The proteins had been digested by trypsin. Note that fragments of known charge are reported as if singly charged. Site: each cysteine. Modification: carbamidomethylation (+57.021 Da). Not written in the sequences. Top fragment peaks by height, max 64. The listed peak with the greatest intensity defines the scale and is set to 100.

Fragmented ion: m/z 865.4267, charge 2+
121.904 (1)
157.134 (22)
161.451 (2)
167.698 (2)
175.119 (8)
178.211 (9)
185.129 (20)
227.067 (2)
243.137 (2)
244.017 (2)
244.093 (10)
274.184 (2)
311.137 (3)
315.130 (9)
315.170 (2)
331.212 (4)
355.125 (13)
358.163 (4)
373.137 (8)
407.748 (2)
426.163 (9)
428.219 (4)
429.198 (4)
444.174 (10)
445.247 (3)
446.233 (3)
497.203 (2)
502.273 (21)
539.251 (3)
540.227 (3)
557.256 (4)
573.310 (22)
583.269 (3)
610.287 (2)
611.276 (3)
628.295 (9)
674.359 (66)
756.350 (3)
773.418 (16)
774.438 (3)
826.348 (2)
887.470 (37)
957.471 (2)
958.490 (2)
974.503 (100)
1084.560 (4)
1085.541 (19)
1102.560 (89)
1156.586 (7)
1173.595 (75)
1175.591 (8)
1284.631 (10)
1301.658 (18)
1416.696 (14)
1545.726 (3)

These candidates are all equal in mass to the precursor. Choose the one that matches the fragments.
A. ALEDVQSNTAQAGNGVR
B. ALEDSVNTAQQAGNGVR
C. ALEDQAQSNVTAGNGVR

ALEDQAQSNVTAGNGVR, candidate C.

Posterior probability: 99%
Fragment ions: y10 at 974.50 | y11 at 1102.56 | y12 at 1173.60 | y7 at 674.36 | y9 at 887.47 | y6 at 573.31 | a2 at 157.13 | y5 at 502.27 | b2 at 185.13 | y11-NH3 at 1085.54 | y13 at 1301.66 | y14 at 1416.70 | EDQ-H2O internal at 355.13 | DQ internal at 244.09 | y13-NH3 at 1284.63 | EDQA internal at 444.17 | b6 at 628.30 | DQA internal at 315.13 | EDQ internal at 373.14 | y1 at 175.12 | b4 at 429.20 | y3 at 331.21 | y11-H2O at 1084.56 | LED internal at 358.16 | b5 at 557.26 | y15 at 1545.73 | b7 at 756.35 | b5-NH3 at 540.23 | y4 at 445.25 | b5-H2O at 539.25 | b6-H2O at 610.29 | y10-NH3 at 957.47 | y2 at 274.18